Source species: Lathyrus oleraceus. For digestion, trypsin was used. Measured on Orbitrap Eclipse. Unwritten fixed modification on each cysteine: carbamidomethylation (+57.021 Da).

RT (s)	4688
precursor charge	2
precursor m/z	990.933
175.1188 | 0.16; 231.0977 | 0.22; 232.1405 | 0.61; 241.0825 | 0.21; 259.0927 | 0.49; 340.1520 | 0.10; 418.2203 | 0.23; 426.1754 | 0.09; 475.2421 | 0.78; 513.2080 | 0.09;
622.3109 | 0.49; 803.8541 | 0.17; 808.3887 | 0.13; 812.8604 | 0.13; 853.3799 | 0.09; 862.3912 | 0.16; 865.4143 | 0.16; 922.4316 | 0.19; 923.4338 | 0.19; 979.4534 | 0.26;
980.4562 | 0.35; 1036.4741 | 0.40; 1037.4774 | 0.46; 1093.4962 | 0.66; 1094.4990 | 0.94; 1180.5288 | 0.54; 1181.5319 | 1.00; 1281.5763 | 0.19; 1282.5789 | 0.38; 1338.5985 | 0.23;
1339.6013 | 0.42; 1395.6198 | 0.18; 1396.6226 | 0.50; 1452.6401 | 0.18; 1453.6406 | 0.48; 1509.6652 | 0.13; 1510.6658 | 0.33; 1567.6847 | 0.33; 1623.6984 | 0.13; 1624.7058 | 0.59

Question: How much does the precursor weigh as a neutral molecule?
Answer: That works out to 1979.851 Da: (m/z − 1.00728) × 2.

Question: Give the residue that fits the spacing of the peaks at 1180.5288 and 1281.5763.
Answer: Gap of 101.0475 observed, consistent with residue mass 101.0477 for threonine (T).

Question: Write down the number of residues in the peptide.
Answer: 22 amino acid residues.

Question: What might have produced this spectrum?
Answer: EEVGGGGGGTSGGGGGWFGWGR (very high, 99%)

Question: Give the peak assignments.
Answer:
175.1188: y1 +R
232.1405: y2 +G
418.2203: y3 +W
475.2421: y4 +G
622.3109: y5 +F
808.3887: y6 +W
865.4143: y7 +G
922.4316: y8 +G
979.4534: y9 +G
1036.4741: y10 +G
1093.4962: y11 +G
1180.5288: y12 +S
1281.5763: y13 +T
1338.5985: y14 +G
1395.6198: y15 +G
1452.6401: y16 +G
1509.6652: y17 +G
1623.6984: y19 +GG
259.0927: b2 +EE
853.3799: y20-NH3 2+
241.0825: b2-H2O
340.1520: b3-H2O
231.0977: a2
923.4338: y8 isotope
1037.4774: y10 isotope

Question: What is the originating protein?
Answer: Uncharacterized protein (KIW84_040119, A0A9D4X670, Pisum sativum), residues 90 to 111.

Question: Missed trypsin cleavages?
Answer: Zero.

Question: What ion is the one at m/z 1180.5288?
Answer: The peak at m/z 1180.5288 is y12: the last 12 residues (SGGGGGWFGWGR), charge 1+.